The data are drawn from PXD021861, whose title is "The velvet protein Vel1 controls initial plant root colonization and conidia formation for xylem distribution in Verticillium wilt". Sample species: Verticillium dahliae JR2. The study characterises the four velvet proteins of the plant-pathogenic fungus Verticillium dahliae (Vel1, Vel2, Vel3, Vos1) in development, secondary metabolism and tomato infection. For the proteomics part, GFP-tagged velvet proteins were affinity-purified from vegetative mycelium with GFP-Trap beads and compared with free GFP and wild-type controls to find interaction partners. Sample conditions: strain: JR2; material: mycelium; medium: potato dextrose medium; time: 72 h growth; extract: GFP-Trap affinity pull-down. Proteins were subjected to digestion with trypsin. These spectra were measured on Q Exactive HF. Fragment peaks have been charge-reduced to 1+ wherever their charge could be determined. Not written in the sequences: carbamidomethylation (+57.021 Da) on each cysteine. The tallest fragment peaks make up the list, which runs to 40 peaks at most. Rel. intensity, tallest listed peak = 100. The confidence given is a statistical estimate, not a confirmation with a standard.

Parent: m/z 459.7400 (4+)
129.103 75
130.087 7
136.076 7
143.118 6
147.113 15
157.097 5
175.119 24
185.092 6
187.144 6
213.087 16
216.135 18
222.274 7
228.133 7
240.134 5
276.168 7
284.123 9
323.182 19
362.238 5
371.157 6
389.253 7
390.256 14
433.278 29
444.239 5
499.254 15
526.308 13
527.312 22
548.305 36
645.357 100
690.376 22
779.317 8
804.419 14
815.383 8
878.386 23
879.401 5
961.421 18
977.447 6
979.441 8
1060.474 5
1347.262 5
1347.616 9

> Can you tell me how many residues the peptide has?
17 residues long.

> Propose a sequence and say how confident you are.
VGDSFEKDVTLPDASKK
Estimated confidence: 99%

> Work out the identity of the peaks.
m/z 645.357: y6
m/z 129.103: a2
m/z 548.305: y5
m/z 433.278: y4
m/z 878.386: b8
m/z 323.182: y6²⁺
m/z 216.135: int SK
m/z 213.087: int PD
m/z 147.113: y1
m/z 499.254: int PDASK
m/z 284.123: int PDA
m/z 130.087: y1-NH3
m/z 185.092: int PD-CO
m/z 371.157: int PDAS
m/z 977.447: b9
m/z 1060.474: b10-H2O
m/z 362.238: y3
m/z 444.239: y12³⁺
m/z 157.097: b2